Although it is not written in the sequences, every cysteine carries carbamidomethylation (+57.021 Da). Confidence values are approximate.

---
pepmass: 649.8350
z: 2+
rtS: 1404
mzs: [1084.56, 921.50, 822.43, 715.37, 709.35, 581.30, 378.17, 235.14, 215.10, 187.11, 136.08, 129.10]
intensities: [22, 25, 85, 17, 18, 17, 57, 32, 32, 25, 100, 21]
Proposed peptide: VDYVIQEGTFK
Confidence in the match: 99%
Formula: C60H91N13O19 | Theoretical neutral mass: 1297.6554 Da | Explained intensity: 89%
Fragment annotation:
- y5, 581.30
- y6, 709.35
- y7, 822.43
- y8, 921.50
- y9, 1084.56
- b2, 215.10
- b3, 378.17
- y1-18, 129.10
- a2, 187.11
- Imm-Y, 136.08

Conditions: Conditions of this sample: material: biological traces on historical clothing; extract: SDS-PAGE single band, trypsin digest. Enzyme used for proteolysis: trypsin. Run on Orbitrap Astral.